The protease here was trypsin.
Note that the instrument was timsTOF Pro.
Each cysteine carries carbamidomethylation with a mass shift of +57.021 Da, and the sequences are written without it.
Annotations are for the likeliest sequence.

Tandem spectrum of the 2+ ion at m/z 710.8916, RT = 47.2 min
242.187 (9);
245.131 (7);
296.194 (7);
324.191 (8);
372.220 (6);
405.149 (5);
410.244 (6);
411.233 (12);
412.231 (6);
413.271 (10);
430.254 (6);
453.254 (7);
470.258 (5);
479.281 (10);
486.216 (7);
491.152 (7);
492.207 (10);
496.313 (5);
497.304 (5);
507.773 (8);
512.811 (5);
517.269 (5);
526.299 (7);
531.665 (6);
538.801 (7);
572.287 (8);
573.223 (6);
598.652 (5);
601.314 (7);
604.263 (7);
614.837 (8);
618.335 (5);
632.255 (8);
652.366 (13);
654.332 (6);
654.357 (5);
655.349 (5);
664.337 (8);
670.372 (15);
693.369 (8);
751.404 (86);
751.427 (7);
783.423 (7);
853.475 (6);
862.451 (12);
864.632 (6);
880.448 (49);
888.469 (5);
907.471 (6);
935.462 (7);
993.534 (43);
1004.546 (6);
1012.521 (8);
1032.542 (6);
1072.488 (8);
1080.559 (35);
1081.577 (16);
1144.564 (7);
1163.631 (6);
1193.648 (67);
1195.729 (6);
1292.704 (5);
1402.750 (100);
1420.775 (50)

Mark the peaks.
y4 526.299, y5 +Q 654.357, y6 +P 751.404, y7 +E 880.448, y8 +L 993.534, y9 +S 1080.559, y10 +L 1193.648, y11 +V 1292.704, b6 670.372, b9 +PQH 1032.542, y2-H2O 242.187, b3-NH3 324.191, b4-H2O 410.244, b6-H2O 652.366, b9-H2O++ 507.773, b10-NH3 1144.564, b10-H2O++ 572.287, a9 1004.546, prec 1420.775, VLSL internal 413.271

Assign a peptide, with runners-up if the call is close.
QVLSLEPQHELK, probability 99%

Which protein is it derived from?
Vesicle-associated membrane protein-associated protein B (VAPB, A2VDZ9), residues 6 to 17; the same sequence is also encoded elsewhere (other genes: 2).